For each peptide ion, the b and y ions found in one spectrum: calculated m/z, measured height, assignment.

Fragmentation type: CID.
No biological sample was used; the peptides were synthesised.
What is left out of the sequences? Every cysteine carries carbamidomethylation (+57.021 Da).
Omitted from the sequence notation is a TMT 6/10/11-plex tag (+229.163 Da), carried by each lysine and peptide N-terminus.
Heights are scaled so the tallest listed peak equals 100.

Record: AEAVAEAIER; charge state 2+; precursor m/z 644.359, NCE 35
301.207,18 = b1
304.162,4 = y2
417.246,3 = y3
430.250,57 = b2
488.283,90 = y4
501.287,44 = b3
600.355,64 = b4
617.325,37 = y5
671.393,38 = b5
688.362,27 = y6
787.431,25 = y7
800.435,100 = b6
858.468,54 = y8
871.472,80 = b7
984.556,29 = b8
987.511,36 = y9
1113.599,49 = b9

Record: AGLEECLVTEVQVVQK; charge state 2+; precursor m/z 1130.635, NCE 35
358.229,4 = b2
376.276,23 = y1
471.313,15 = b3
504.334,34 = y2
600.355,27 = b4
603.403,41 = y3
686.424,3 = y10^2
702.471,26 = y4
729.398,36 = b5
766.439,1 = y11^2
830.530,31 = y5
889.429,45 = b6
895.482,3 = y13^2
929.598,36 = y6
980.535,2 = y15^2
1002.513,60 = b7
1058.641,27 = y7
1101.581,100 = b8
1159.688,82 = y8
1202.629,20 = b9
1258.757,39 = y9
1331.671,35 = b10
1371.841,19 = y10
1430.740,35 = b11
1531.872,23 = y11
1558.798,24 = b12
1657.867,20 = b13
1660.914,17 = y12
1756.935,17 = b14
1789.957,5 = y13
1884.994,15 = b15
1903.041,6 = y14
1960.062,6 = y15

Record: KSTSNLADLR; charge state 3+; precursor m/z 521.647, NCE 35
175.119,1 = y1
288.203,26 = y2
488.795,1 = b5^2
545.337,2 = b6^2
580.856,1 = b7^2
638.369,100 = b8^2
694.911,1 = b9^2

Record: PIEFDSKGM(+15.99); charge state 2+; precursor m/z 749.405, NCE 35
440.307,10 = b2
569.350,27 = b3
580.333,2 = y3
638.371,28 = b7^2
666.882,34 = b8^2
667.365,60 = y4
716.418,4 = b4
782.392,5 = y5
831.445,100 = b5
918.477,3 = b6
929.460,14 = y6
1058.503,8 = y7
1171.587,3 = y8
1275.735,5 = b7

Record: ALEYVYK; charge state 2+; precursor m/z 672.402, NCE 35
301.207,45 = b1
376.276,53 = y1
401.239,8 = y4^2
414.291,38 = b2
465.760,3 = y5^2
539.339,81 = y2
543.334,100 = b3
638.407,47 = y3
706.397,52 = b4
801.471,100 = y4
805.466,61 = b5
930.513,84 = y5
968.529,26 = b6
1043.597,46 = y6

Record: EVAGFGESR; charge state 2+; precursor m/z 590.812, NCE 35
175.119,3 = y1
262.151,64 = y2
359.213,23 = b1
448.215,2 = y4
458.281,16 = b2
529.318,18 = b3
586.340,3 = b4
652.305,12 = y6
723.342,20 = y7
733.408,21 = b5
790.430,17 = b6
822.410,25 = y8
919.472,100 = b7
1006.504,10 = b8

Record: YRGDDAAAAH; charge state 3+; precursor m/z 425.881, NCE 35
156.077,12 = y1
227.114,1 = y2
361.195,7 = b4^2
369.188,2 = y4
418.709,13 = b5^2
440.225,3 = y5
454.227,1 = b6^2
489.746,6 = b7^2
525.264,25 = b8^2
555.252,2 = y6
560.783,100 = b9^2

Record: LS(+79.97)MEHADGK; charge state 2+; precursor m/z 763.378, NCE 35
343.254,9 = b1
376.276,7 = y1
433.297,100 = y2
489.720,2 = b6^2
510.253,4 = b2
547.233,1 = b7^2
548.324,9 = y3
575.744,34 = b8^2
592.254,5 = y8^2
619.361,14 = y4
641.293,3 = b3
756.420,7 = y5
770.336,9 = b4
885.463,10 = y6
907.395,8 = b5
978.432,4 = b6
1016.503,23 = y7
1093.459,45 = b7
1150.480,1 = b8
1183.502,2 = y8